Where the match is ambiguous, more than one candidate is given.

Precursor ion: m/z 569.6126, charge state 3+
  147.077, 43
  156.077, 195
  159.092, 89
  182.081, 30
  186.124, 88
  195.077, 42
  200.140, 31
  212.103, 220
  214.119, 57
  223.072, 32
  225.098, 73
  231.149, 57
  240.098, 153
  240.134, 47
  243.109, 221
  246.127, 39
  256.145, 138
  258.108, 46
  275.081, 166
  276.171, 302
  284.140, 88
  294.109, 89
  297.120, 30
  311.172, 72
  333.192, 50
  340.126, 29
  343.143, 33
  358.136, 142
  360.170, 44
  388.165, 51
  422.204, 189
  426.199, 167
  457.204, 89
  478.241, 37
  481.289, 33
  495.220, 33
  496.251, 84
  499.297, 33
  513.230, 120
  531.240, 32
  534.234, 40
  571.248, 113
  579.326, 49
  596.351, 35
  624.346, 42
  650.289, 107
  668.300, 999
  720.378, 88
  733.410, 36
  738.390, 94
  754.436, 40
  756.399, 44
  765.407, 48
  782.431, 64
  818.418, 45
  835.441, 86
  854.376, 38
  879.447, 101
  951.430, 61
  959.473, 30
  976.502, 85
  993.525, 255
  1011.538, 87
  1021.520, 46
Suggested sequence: EQGKAKNPWPNVDSH (99%)
PTMs: none; Chemical formula: C74H111N23O24; Precursor mass error: -0.7 ppm; Intensity explained: 61%; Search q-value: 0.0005; Species: Caenorhabditis elegans; Precursor neutral mass: 1705.816 Da; Cleavage: one end was not made by the enzyme; Residues the ladder does not order: E1-Q2, G3-N7
Peak assignments:
ion	m/z
y1	156.08
imm W	159.09
GK internal	186.12
KA internal	200.14
NP internal	212.10
NV internal	214.12
y2-18	225.10
b2-18	240.10
y2	243.11
PW-28 internal	256.15
b2	258.11
PW internal	284.14
b3-18	297.12
PNV internal	311.17
y3-18	340.13
y3	358.14
b4-17	426.20
y4	457.20
b5-18	496.25
PNVDS internal	513.23
y5	571.25
b6-18	624.35
y6-18	650.29
y6	668.30
b7-18	738.39
b7	756.40
b8-18	835.44
y7	854.38
y8	951.43
b9-18	1021.52

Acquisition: Sample source (organism): Caenorhabditis elegans. The sample: strain: syp-4::ha(ie29); gfp::cosa-1(meIs8); genotype: HA-tagged SYP-4, GFP-tagged COSA-1; material: meiotic nuclei from germline; time: young adult (48 hours after L1); medium: peptone-enriched nematode growth medium with E. coli OP50; treatment: bait: anti-HA antibody (SYP-4::HA); extract: anti-HA immunoprecipitation, in-gel digestion. Digestion was done with chymotrypsin.